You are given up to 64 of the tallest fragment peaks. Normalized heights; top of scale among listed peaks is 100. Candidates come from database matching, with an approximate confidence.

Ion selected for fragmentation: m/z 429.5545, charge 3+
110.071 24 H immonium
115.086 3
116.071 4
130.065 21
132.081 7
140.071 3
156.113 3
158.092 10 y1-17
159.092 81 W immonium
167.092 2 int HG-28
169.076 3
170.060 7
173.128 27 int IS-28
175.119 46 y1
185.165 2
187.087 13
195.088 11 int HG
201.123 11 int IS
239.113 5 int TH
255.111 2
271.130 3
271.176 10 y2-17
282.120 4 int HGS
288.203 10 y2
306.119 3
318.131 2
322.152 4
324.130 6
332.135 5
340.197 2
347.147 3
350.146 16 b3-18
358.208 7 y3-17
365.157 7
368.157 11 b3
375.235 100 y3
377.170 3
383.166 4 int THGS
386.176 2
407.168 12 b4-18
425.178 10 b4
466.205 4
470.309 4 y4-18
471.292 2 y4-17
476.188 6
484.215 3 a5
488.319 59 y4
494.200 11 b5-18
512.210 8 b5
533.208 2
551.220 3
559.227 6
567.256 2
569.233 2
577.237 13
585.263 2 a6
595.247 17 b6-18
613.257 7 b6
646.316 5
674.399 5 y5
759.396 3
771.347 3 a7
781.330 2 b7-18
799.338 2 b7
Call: ETHGSTWISLR
Posterior probability: 99%
Next best: nothing close
Elemental formula: C56H87N17O18 | Intensity explained: 77% | Cleavages seen: 8 of 10 | Species: Haloferax volcanii | Observed mass: 1285.642 Da | Residues whose order the peaks leave open: E1-H3

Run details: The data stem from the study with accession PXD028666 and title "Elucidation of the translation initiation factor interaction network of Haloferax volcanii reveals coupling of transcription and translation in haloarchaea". The sample originates from Haloferax volcanii. Sample conditions: material: cytoplasmic extract, nickel affinity eluate; extract: His6-tag co-affinity isolation, tryptic digest. Proteolysis: trypsin. MS instrument: LTQ Orbitrap Velos | fragmentation: HCD.